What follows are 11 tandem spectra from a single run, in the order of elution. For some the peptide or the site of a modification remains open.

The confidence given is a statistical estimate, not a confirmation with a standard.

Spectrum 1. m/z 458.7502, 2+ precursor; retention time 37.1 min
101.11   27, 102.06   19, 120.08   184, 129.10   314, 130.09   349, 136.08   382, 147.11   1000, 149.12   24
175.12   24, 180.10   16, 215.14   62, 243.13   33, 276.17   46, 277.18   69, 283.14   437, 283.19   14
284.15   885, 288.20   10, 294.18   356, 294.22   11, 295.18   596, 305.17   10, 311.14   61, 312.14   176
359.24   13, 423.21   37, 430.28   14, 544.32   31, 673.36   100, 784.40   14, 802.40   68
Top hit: IEENAALR with an M+1 precursor
Probability: 0.90
Species: Bombyx mori
Interpreted peaks:
101.11   27 ?, 102.06   19 imm(E), 120.08   184 ?, 129.10   314 ?, 130.09   349 ?, 136.08   382 ?, 147.11   1000 ?, 149.12   24 ?
175.12   24 y1+, 180.10   16 ?, 215.14   62 a2+, 243.13   33 b2+, 276.17   46 ?, 277.18   69 ?, 283.14   437 ?, 283.19   14 ?
284.15   885 ?, 288.20   10 y2+, 294.18   356 ?, 294.22   11 ?, 295.18   596 ?, 305.17   10 ?, 311.14   61 ?, 312.14   176 ?
359.24   13 y3+, 423.21   37 ?, 430.28   14 y4+, 544.32   31 y5+, 673.36   100 y6+, 784.40   14 y7-H2O+, 802.40   68 y7+

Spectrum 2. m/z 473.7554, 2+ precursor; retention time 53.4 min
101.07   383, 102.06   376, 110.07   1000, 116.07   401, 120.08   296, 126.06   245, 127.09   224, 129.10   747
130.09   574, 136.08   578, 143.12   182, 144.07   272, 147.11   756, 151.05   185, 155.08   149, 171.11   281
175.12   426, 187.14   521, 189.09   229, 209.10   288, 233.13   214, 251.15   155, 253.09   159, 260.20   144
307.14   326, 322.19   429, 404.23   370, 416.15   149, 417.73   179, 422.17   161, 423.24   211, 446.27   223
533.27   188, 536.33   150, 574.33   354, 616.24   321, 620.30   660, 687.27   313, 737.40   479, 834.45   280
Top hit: VAIQIN[Deamidated]C[Carbamidomethyl]K
Probability: 0.95
Species: Bombyx mori
Interpreted peaks:
101.07   383 imm(Q), 102.06   376 ?, 110.07   1000 ?, 116.07   401 ?, 120.08   296 ?, 126.06   245 ?, 127.09   224 ?, 129.10   747 y1-H2O+
130.09   574 y1-NH3+, 136.08   578 ?, 143.12   182 a2+, 144.07   272 ?, 147.11   756 y1+, 151.05   185 ?, 155.08   149 ?, 171.11   281 b2+
175.12   426 ?, 187.14   521 ?, 189.09   229 ?, 209.10   288 ?, 233.13   214 ?, 251.15   155 ?, 253.09   159 ?, 260.20   144 ?
307.14   326 y2+, 322.19   429 ?, 404.23   370 ?, 416.15   149 ?, 417.73   179 ?, 422.17   161 y3+, 423.24   211 ?, 446.27   223 ?
533.27   188 ?, 536.33   150 ?, 574.33   354 ?, 616.24   321 ?, 620.30   660 ?, 687.27   313 ?, 737.40   479 ?, 834.45   280 ?

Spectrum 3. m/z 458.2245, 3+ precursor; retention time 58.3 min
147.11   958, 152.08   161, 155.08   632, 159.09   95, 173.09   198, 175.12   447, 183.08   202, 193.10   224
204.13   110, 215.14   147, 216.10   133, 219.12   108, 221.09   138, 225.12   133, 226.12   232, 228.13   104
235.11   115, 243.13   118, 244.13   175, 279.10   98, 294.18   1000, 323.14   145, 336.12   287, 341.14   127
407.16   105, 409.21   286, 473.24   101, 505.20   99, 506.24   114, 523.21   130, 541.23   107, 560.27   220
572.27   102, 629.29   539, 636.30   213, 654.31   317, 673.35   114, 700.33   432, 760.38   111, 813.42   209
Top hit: EADDKLAGYDFK with an M+1 precursor
Probability: 0.90
Species: Bombyx mori
Interpreted peaks:
147.11   958 y1+, 152.08   161 ?, 155.08   632 ?, 159.09   95 ?, 173.09   198 a2+, 175.12   447 ?, 183.08   202 b2-H2O+, 193.10   224 internal-GY-CO
204.13   110 ?, 215.14   147 ?, 216.10   133 ?, 219.12   108 ?, 221.09   138 internal-GY, 225.12   133 ?, 226.12   232 ?, 228.13   104 ?
235.11   115 ?, 243.13   118 ?, 244.13   175 internal-DK, 279.10   98 internal-YD, 294.18   1000 y2+, 323.14   145 ?, 336.12   287 internal-GYD, 341.14   127 ?
407.16   105 internal-AGYD, 409.21   286 y3+, 473.24   101 ?, 505.20   99 ?, 506.24   114 ?, 523.21   130 ?, 541.23   107 b5-H2O+, 560.27   220 ?
572.27   102 y4+, 629.29   539 y5+, 636.30   213 ?, 654.31   317 b6-H2O+, 673.35   114 ?, 700.33   432 y6+, 760.38   111 ?, 813.42   209 y7+

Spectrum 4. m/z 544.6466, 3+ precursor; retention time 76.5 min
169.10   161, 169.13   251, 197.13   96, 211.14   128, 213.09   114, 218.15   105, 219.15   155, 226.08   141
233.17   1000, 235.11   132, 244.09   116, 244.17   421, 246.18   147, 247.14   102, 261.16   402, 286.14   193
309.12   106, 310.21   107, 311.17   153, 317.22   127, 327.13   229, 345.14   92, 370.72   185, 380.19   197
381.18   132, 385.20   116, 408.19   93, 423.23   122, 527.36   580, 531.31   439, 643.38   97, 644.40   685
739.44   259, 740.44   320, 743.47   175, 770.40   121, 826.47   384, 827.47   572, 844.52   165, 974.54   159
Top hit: IGSSEPGLFSKPVLAK with an M+2 precursor
Probability: 0.50
Interpreted peaks:
169.10   161 ?, 169.13   251 ?, 197.13   96 ?, 211.14   128 ?, 213.09   114 ?, 218.15   105 y2+, 219.15   155 ?, 226.08   141 ?
233.17   1000 ?, 235.11   132 ?, 244.09   116 ?, 244.17   421 ?, 246.18   147 ?, 247.14   102 ?, 261.16   402 ?, 286.14   193 ?
309.12   106 ?, 310.21   107 ?, 311.17   153 ?, 317.22   127 ?, 327.13   229 ?, 345.14   92 ?, 370.72   185 ?, 380.19   197 ?
381.18   132 ?, 385.20   116 ?, 408.19   93 ?, 423.23   122 ?, 527.36   580 y5+, 531.31   439 ?, 643.38   97 y12++, 644.40   685 ?
739.44   259 ?, 740.44   320 ?, 743.47   175 ?, 770.40   121 ?, 826.47   384 ?, 827.47   572 ?, 844.52   165 ?, 974.54   159 ?

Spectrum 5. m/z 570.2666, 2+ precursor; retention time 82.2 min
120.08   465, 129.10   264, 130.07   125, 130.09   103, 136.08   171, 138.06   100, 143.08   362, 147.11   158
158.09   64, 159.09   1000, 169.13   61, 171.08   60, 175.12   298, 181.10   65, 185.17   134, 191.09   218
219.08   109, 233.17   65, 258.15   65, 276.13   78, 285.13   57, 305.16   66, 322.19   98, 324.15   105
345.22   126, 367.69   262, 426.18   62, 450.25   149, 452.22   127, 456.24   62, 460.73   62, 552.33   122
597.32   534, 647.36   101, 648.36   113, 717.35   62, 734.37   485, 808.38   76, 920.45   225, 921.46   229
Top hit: SMWHFQFR with an M+1 precursor
Probability: 0.99
Species: Bombyx mori
Interpreted peaks:
120.08   465 imm(F), 129.10   264 ?, 130.07   125 ?, 130.09   103 ?, 136.08   171 ?, 138.06   100 ?, 143.08   362 ?, 147.11   158 ?
158.09   64 y1-NH3+, 159.09   1000 imm(W), 169.13   61 ?, 171.08   60 ?, 175.12   298 y1+, 181.10   65 ?, 185.17   134 ?, 191.09   218 a2+
219.08   109 b2+, 233.17   65 ?, 258.15   65 ?, 276.13   78 internal-FQ, 285.13   57 internal-HF, 305.16   66 y2-NH3+, 322.19   98 y2+, 324.15   105 internal-WH
345.22   126 ?, 367.69   262 y5++, 426.18   62 ?, 450.25   149 y3+, 452.22   127 y6-NH3++, 456.24   62 ?, 460.73   62 y6++, 552.33   122 ?
597.32   534 y4+, 647.36   101 ?, 648.36   113 ?, 717.35   62 y5-NH3+, 734.37   485 y5+, 808.38   76 ?, 920.45   225 y6+, 921.46   229 y6+ isotope

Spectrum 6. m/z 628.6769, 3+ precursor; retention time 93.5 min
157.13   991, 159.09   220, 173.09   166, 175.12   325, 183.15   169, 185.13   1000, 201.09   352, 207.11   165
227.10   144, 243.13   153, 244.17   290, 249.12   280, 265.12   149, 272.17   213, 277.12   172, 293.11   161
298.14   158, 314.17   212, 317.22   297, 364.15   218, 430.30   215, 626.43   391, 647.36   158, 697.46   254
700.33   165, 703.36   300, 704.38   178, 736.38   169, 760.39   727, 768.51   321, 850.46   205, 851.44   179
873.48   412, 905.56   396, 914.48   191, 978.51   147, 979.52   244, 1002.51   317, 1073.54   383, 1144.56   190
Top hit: IAEYLEMQHAAPVLGLK with an M+1 precursor
Probability: 0.99
Species: Bombyx mori
Interpreted peaks:
157.13   991 a2+, 159.09   220 ?, 173.09   166 ?, 175.12   325 ?, 183.15   169 ?, 185.13   1000 b2+, 201.09   352 ?, 207.11   165 ?
227.10   144 ?, 243.13   153 ?, 244.17   290 ?, 249.12   280 ?, 265.12   149 ?, 272.17   213 ?, 277.12   172 ?, 293.11   161 ?
298.14   158 ?, 314.17   212 b3+, 317.22   297 y3+, 364.15   218 internal-AEY, 430.30   215 y4+, 626.43   391 y6+, 647.36   158 y12++, 697.46   254 y7+
700.33   165 ?, 703.36   300 ?, 704.38   178 ?, 736.38   169 ?, 760.39   727 ?, 768.51   321 y8+, 850.46   205 ?, 851.44   179 ?
873.48   412 ?, 905.56   396 y9+, 914.48   191 ?, 978.51   147 ?, 979.52   244 ?, 1002.51   317 ?, 1073.54   383 ?, 1144.56   190 ?

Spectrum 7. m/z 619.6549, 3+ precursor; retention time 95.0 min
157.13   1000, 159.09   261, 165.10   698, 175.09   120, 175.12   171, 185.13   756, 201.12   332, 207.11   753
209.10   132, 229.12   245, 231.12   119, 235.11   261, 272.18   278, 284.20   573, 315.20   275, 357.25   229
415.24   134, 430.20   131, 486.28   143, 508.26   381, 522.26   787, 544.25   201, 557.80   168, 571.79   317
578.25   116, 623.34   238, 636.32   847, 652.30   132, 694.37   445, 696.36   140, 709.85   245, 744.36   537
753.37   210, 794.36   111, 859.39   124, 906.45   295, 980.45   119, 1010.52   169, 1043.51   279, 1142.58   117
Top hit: SRPALSEAC[Carbamidomethyl]AQLGELPR with an M+2 precursor
Probability: 0.30
Interpreted peaks:
157.13   1000 ?, 159.09   261 ?, 165.10   698 ?, 175.09   120 ?, 175.12   171 y1+, 185.13   756 ?, 201.12   332 ?, 207.11   753 ?
209.10   132 ?, 229.12   245 ?, 231.12   119 ?, 235.11   261 ?, 272.18   278 y2+, 284.20   573 ?, 315.20   275 ?, 357.25   229 ?
415.24   134 ?, 430.20   131 ?, 486.28   143 ?, 508.26   381 ?, 522.26   787 b10++, 544.25   201 ?, 557.80   168 y10++, 571.79   317 ?
578.25   116 ?, 623.34   238 ?, 636.32   847 ?, 652.30   132 ?, 694.37   445 ?, 696.36   140 ?, 709.85   245 ?, 744.36   537 ?
753.37   210 ?, 794.36   111 ?, 859.39   124 ?, 906.45   295 ?, 980.45   119 ?, 1010.52   169 ?, 1043.51   279 b10+, 1142.58   117 ?

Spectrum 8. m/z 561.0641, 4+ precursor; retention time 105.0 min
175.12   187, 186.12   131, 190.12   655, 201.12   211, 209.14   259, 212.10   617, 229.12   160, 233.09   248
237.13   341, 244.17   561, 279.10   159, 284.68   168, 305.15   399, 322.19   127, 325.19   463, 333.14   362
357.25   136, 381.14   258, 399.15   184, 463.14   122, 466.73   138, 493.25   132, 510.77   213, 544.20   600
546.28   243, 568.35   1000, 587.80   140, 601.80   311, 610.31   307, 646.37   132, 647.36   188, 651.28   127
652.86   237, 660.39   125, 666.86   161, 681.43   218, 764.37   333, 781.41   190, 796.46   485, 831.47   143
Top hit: HVNNDALK[Carbamidomethyl]AAAGLLDLPNLPK
Probability: 0.75
Interpreted peaks:
175.12   187 ?, 186.12   131 ?, 190.12   655 ?, 201.12   211 internal-LD-CO, 209.14   259 a2+, 212.10   617 internal-PN, 229.12   160 internal-LD, 233.09   248 ?
237.13   341 b2+, 244.17   561 y2+, 279.10   159 ?, 284.68   168 y5++, 305.15   399 ?, 322.19   127 ?, 325.19   463 internal-LPN, 333.14   362 ?
357.25   136 y3+, 381.14   258 ?, 399.15   184 ?, 463.14   122 ?, 466.73   138 b8-NH3++, 493.25   132 ?, 510.77   213 b9++, 544.20   600 ?
546.28   243 b10++, 568.35   1000 y5+, 587.80   140 ?, 601.80   311 b12-NH3++, 610.31   307 b12++, 646.37   132 ?, 647.36   188 ?, 651.28   127 b6+
652.86   237 ?, 660.39   125 ?, 666.86   161 b13++, 681.43   218 y6+, 764.37   333 b7+, 781.41   190 ?, 796.46   485 y7+, 831.47   143 ?

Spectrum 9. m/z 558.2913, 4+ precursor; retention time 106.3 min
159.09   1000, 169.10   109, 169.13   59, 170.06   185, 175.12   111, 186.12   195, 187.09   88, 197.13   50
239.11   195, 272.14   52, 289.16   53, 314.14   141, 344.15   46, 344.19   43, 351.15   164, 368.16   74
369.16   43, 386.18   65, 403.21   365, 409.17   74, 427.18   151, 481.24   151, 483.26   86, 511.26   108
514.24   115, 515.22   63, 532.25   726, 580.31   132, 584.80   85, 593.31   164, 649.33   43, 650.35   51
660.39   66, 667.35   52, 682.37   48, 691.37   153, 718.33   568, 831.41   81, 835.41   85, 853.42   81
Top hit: HTELVSWK[Carbamidomethyl]FITLWENNR
Probability: 0.75
Interpreted peaks:
159.09   1000 imm(W), 169.10   109 ?, 169.13   59 ?, 170.06   185 ?, 175.12   111 y1+, 186.12   195 ?, 187.09   88 ?, 197.13   50 ?
239.11   195 b2+, 272.14   52 y2-NH3+, 289.16   53 y2+, 314.14   141 ?, 344.15   46 ?, 344.19   43 ?, 351.15   164 y5-NH3++, 368.16   74 b3+
369.16   43 ?, 386.18   65 y3-NH3+, 403.21   365 y3+, 409.17   74 ?, 427.18   151 ?, 481.24   151 b4+, 483.26   86 ?, 511.26   108 b8-NH3++
514.24   115 y4-H2O+, 515.22   63 y4-NH3+, 532.25   726 y4+, 580.31   132 b5+, 584.80   85 b9-NH3++, 593.31   164 b9++, 649.33   43 b6-H2O+, 650.35   51 ?
660.39   66 ?, 667.35   52 b6+, 682.37   48 ?, 691.37   153 b11-H2O++, 718.33   568 y5+, 831.41   81 y6+, 835.41   85 b7-H2O+, 853.42   81 b7+

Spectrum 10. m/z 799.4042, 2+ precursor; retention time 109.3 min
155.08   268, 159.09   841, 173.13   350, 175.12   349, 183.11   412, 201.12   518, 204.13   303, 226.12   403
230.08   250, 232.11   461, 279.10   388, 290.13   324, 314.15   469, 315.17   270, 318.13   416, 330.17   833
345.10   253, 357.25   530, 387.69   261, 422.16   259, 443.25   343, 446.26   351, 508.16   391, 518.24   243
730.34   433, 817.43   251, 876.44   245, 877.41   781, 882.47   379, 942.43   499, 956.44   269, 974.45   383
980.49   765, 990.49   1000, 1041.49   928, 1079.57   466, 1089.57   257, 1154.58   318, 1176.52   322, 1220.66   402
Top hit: VTMWVYEEIIEGK with an M+1 precursor
Probability: 0.99
Interpreted peaks:
155.08   268 ?, 159.09   841 imm(W), 173.13   350 a2+, 175.12   349 ?, 183.11   412 b2-H2O+, 201.12   518 b2+, 204.13   303 y2+, 226.12   403 ?
230.08   250 ?, 232.11   461 ?, 279.10   388 ?, 290.13   324 ?, 314.15   469 b3-H2O+, 315.17   270 y3-H2O+, 318.13   416 ?, 330.17   833 ?
345.10   253 ?, 357.25   530 ?, 387.69   261 ?, 422.16   259 internal-YEE, 443.25   343 ?, 446.26   351 y4+, 508.16   391 ?, 518.24   243 b4+
730.34   433 ?, 817.43   251 y7+, 876.44   245 ?, 877.41   781 ?, 882.47   379 ?, 942.43   499 ?, 956.44   269 ?, 974.45   383 ?
980.49   765 y8+, 990.49   1000 ?, 1041.49   928 ?, 1079.57   466 y9+, 1089.57   257 ?, 1154.58   318 ?, 1176.52   322 ?, 1220.66   402 ?

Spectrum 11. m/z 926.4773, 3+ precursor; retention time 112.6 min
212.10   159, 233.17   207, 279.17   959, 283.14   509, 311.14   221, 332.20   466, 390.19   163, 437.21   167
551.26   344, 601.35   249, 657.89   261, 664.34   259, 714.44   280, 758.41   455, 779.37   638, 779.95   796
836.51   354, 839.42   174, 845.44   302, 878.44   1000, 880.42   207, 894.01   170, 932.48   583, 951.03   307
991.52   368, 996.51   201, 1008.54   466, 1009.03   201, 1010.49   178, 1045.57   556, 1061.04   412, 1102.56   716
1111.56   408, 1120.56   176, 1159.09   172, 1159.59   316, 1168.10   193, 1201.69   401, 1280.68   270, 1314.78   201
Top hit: LAFLAANSLHNQPHYSLNETLYFL with an M+1 precursor
Probability: 0.90
Species: Bombyx mori
Interpreted peaks:
212.10   159 ?, 233.17   207 ?, 279.17   959 y2+, 283.14   509 ?, 311.14   221 ?, 332.20   466 b3+, 390.19   163 ?, 437.21   167 ?
551.26   344 ?, 601.35   249 ?, 657.89   261 ?, 664.34   259 ?, 714.44   280 ?, 758.41   455 ?, 779.37   638 ?, 779.95   796 ?
836.51   354 ?, 839.42   174 b15++, 845.44   302 ?, 878.44   1000 ?, 880.42   207 ?, 894.01   170 ?, 932.48   583 ?, 951.03   307 ?
991.52   368 ?, 996.51   201 b18++, 1008.54   466 ?, 1009.03   201 ?, 1010.49   178 ?, 1045.57   556 ?, 1061.04   412 b19++, 1102.56   716 b20-H2O++
1111.56   408 b20++, 1120.56   176 ?, 1159.09   172 b21-H2O++, 1159.59   316 b21-NH3++, 1168.10   193 b21++, 1201.69   401 ?, 1280.68   270 b12+, 1314.78   201 ?

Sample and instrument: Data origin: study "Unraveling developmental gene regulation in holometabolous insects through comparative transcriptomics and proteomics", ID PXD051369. The sample derives from Bombyx mori. Conditions of this sample: material: whole animal; time: egg, freshly laid (white); stage: egg. Protein digestion was performed with trypsin. Which instrument and fragmentation? Orbitrap Exploris 480 and HCD.